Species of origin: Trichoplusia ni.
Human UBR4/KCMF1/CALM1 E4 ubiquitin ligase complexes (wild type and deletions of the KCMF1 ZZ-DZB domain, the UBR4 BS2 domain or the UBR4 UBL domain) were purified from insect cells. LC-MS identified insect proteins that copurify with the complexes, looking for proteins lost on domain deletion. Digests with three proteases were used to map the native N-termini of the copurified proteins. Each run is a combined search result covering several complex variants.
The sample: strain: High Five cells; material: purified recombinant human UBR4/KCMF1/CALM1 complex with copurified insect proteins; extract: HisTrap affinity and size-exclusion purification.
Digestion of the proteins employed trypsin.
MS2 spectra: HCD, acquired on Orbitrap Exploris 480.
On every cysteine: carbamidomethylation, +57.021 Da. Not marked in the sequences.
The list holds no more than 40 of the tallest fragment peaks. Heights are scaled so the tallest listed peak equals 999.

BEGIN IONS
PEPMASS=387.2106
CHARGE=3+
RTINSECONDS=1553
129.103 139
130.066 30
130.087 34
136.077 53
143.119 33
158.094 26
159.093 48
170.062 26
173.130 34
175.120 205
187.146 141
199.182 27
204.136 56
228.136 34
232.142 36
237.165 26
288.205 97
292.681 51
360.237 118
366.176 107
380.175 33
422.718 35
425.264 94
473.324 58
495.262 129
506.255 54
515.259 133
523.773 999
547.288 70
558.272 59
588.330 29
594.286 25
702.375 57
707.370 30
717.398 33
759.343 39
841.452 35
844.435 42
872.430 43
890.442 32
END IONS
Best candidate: LGMRNYHLR (0.99)
Modifications: none; Elemental formula: C50H82N18O12S; Calculated monoisotopic mass: 1158.6080 Da; Cleavages seen: 7 of 8; Source protein: Large ribosomal subunit protein uL15 (LOC113508582, A0A7E5X521); Order taken from the database: M3-R4
Marked peaks: 175.120 -> y1, 288.205 -> y2, 425.264 -> y3, 588.330 -> y4, 702.375 -> y5, 495.262 -> y7 2+, 523.773 -> y8 2+, 872.430 -> b7, 158.094 -> y1-NH3, 841.452 -> y6-NH3, 515.259 -> y8-NH3 2+, 143.119 -> a2, 844.435 -> a7, 136.077 -> immonium Y